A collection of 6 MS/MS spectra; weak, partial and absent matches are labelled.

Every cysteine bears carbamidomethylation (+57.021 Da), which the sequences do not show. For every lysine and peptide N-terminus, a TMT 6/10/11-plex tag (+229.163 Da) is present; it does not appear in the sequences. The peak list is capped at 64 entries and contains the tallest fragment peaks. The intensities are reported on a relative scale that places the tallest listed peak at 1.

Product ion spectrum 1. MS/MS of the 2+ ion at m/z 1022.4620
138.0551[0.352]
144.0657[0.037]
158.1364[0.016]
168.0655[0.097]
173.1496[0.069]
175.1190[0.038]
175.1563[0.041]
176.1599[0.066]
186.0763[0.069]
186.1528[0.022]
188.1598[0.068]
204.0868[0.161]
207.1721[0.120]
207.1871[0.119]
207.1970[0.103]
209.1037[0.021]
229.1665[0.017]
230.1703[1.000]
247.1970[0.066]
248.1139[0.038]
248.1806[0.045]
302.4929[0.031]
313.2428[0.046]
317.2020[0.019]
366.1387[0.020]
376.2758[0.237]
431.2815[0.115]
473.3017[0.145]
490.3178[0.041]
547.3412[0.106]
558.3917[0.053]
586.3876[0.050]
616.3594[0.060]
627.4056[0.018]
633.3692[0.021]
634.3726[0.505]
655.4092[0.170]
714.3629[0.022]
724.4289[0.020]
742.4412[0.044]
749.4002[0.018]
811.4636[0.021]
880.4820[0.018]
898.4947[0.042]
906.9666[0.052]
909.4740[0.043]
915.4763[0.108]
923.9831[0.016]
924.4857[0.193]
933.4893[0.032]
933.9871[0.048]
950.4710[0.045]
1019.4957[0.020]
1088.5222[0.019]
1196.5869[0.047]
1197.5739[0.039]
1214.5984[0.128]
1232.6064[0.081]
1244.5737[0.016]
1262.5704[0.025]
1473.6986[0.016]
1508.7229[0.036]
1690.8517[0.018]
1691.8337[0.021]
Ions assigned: 376.2758 y1 +K, 490.3178 y2 +N, 547.3412 y3 +G, 634.3726 y4 +S, 749.4002 y5 +D, 950.4710 y7 +SN, 317.2020 b1 +S, 473.3017 b2 +R, 586.3876 b3 +L, 616.3594 y4-H2O, 1019.4957 y8-H3PO4, 655.4092 b4-H3PO4, 742.4412 b5-H3PO4, 558.3917 a3, 230.1703 whole tag
Peptide call: SRLS[+79.9663]SSS[+79.9663]SNDSGNK
Probability correct: 30%
Other candidates: SRLS[+79.9663]SS[+79.9663]SSNDSGNK, 20%; SRLSS[+79.9663]SS[+79.9663]SNDSGNK, 15%; SRLSS[+79.9663]S[+79.9663]SSNDSGNK, 10%
The site of the modification is ambiguous.

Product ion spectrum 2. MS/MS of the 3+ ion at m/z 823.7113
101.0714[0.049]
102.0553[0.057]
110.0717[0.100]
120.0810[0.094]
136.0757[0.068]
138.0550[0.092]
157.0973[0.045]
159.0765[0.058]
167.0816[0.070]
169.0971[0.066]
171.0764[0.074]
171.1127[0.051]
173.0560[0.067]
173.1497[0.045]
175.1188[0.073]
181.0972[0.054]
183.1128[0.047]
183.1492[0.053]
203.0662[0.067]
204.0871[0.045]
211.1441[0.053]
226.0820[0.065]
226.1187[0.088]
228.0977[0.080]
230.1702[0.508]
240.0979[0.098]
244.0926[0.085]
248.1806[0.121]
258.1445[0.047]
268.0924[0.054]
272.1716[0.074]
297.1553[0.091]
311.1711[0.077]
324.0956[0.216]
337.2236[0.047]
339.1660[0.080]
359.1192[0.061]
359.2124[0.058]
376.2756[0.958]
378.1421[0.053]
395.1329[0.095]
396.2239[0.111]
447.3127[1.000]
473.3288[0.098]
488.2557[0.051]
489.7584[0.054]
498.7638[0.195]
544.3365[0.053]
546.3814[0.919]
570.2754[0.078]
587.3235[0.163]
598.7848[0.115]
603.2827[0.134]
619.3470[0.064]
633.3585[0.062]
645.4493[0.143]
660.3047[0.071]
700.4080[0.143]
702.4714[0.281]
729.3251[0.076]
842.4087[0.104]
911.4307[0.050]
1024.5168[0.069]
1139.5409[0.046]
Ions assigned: no assignments
Peptide call: unidentified

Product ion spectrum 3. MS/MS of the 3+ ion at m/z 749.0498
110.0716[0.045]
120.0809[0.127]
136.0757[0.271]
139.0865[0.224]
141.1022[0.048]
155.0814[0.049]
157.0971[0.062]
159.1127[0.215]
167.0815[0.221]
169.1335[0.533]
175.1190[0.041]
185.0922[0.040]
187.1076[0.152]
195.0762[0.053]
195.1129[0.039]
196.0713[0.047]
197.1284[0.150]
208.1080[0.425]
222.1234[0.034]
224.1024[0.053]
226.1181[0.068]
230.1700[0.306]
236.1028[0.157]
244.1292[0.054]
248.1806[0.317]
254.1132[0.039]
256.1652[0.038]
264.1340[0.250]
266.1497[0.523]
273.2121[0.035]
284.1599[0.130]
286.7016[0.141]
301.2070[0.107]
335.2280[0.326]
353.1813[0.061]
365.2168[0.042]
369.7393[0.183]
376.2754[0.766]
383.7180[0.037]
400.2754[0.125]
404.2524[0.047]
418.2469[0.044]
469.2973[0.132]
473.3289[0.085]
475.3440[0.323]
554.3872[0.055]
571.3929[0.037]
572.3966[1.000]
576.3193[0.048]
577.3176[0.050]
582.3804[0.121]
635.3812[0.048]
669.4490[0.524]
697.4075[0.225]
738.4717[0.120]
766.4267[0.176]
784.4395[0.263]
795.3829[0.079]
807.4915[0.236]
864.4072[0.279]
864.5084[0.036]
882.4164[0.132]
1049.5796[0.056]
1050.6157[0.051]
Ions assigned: no assignments
Peptide call: unassigned

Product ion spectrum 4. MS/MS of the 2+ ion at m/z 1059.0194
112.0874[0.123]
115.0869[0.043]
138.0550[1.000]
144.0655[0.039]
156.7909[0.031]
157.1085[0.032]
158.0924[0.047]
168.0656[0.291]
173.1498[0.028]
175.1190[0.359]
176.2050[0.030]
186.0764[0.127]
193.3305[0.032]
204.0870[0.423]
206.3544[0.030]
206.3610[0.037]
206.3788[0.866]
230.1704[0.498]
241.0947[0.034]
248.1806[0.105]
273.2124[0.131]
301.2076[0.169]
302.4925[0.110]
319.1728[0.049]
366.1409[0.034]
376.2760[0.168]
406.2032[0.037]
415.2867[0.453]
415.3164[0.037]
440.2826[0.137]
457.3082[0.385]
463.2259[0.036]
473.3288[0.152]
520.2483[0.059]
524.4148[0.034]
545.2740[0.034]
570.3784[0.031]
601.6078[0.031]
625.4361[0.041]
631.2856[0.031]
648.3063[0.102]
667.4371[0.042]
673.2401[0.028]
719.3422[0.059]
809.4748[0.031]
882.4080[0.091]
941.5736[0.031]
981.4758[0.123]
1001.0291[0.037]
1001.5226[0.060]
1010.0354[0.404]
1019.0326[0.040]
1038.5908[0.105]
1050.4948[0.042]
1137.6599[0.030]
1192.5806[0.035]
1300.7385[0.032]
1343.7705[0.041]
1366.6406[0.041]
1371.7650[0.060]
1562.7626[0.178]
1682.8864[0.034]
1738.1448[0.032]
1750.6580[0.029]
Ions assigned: 175.1190 y1 +R, 319.1728 y3 +GS, 406.2032 y4 +S, 463.2259 y5 +G, 520.2483 y6 +G, 648.3063 y8 +GA, 719.3422 y9 +A, 882.4080 y10 +Y, 981.4758 y11 +V, 301.2076 b1 +A, 457.3082 b2 +R, 157.1085 y1-H2O, 158.0924 y1-NH3, 631.2856 y8-NH3, 1192.5806 y14-H3PO4, 1366.6406 y16-H3PO4, 1562.7626 y18-H3PO4, 440.2826 b2-NH3, 1038.5908 b9-H3PO4, 1137.6599 b10-H3PO4, 1371.7650 b12-H3PO4, 273.2124 a1, 1010.0354 precursor-H3PO4²⁺, 112.0874 imm R-NH3, 230.1704 whole tag
Peptide call: ARPVSSAAS[+79.9663]VYAGAGGSGSR
Probability correct: 95%
Other candidates: none
Residues the ladder does not order: P3-S9, G13-A14, G18-S19

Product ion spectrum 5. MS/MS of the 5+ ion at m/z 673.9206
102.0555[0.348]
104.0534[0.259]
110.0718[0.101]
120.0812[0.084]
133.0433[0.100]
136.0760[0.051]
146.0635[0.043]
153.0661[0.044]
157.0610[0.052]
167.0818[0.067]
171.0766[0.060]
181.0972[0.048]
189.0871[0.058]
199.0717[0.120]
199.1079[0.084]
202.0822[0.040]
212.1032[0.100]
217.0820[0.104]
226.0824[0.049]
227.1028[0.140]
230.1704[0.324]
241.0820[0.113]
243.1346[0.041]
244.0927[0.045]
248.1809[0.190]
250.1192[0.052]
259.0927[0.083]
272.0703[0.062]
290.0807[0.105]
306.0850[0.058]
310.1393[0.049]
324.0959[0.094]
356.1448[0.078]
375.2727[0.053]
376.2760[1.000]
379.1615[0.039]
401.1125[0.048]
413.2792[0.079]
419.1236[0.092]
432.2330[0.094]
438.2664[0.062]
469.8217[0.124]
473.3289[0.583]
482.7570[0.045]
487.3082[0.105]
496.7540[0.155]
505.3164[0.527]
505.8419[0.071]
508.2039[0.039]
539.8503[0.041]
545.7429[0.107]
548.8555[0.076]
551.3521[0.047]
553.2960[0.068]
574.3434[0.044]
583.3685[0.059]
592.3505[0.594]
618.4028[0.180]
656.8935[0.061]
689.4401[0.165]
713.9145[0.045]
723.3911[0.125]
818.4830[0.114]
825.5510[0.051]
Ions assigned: no assignments
Peptide call: no confident match

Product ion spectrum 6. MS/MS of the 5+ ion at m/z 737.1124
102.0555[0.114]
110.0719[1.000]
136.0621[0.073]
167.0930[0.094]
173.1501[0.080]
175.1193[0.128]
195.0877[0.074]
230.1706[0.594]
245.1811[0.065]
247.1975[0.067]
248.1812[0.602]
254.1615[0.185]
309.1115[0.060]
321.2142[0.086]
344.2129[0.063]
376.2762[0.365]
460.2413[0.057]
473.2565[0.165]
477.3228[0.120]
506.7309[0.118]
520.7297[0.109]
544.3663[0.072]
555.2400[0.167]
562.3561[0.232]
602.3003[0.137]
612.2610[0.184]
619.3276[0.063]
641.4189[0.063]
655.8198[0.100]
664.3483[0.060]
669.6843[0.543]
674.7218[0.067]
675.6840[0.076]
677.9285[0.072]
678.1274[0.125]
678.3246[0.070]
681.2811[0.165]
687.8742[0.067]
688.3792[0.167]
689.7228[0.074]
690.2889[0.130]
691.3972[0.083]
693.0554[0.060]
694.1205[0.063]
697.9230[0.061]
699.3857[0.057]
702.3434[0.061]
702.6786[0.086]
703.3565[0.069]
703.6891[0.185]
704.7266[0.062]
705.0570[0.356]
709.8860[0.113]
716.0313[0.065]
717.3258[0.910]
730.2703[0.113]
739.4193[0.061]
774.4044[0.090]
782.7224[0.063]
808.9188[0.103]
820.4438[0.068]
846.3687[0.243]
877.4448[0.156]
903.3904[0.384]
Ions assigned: no assignments
Peptide call: no peptide assigned

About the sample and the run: The sample was obtained from Homo sapiens. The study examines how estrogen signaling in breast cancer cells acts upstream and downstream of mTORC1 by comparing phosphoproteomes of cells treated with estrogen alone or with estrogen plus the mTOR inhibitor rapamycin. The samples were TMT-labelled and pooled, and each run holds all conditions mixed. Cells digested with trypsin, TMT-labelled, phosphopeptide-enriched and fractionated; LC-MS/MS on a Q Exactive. Instrument: Q Exactive.